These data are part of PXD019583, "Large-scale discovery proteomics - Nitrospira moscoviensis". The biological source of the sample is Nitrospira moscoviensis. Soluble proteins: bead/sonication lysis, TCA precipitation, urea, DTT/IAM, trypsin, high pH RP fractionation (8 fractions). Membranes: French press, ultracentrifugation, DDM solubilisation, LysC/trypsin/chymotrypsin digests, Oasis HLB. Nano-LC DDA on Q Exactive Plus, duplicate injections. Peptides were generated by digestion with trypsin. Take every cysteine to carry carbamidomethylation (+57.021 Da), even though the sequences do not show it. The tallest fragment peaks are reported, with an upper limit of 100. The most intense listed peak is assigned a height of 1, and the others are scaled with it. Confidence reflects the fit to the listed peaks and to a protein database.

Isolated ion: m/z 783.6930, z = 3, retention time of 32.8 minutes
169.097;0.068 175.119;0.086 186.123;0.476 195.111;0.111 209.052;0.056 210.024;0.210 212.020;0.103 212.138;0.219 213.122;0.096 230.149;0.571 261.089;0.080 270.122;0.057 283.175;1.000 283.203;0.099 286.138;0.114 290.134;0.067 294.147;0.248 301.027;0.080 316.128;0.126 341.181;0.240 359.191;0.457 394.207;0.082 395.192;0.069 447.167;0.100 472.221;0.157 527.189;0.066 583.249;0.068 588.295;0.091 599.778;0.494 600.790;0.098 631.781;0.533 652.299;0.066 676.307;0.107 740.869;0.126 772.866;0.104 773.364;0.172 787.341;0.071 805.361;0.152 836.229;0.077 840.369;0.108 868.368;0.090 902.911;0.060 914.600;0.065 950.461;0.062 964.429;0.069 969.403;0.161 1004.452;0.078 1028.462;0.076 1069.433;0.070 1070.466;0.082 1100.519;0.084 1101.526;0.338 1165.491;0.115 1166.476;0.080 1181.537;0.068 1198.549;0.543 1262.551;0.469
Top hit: TKEWMEPGKPPAESEGTAEM(ox)K 99%
Modifications: oxidation on M20
Formula: C100H157N25O36S2
Monoisotopic mass: 2348.0664 Da
Mass error: -3.9 ppm
Bond coverage: 10 of 20
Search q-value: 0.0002
Protein match: DUF1579 domain-containing protein (NITMOv2_0449, A0A0K2G7H0)
Protein positions: 64-84
Protein's organism: Nitrospira moscoviensis
Neutral mass: 2348.057 Da
Interpreted peaks:
- 294.147: y2
- 652.299: y6
- 868.368: y8
- 1165.491: y11
- 583.249: y11++
- 1262.551: y12
- 631.781: y12++
- 772.866: y15++
- 902.911: y17++
- 230.149: b2
- 359.191: b3
- 676.307: b5
- 805.361: b6
- 1028.462: b19++
- 588.295: y6-CH4SO
- 1004.452: y10-CH4SO
- 1198.549: y12-CH4SO
- 599.778: y12-CH4SO++
- 740.869: y15-CH4SO++
- 212.138: b2-H2O
- 213.122: b2-NH3
- 341.181: b3-H2O
- 787.341: b6-H2O
- 283.175: internal-PGK
- 395.192: internal-PPAE
- 447.167: internal-EWM
- 773.364: y15++ 13C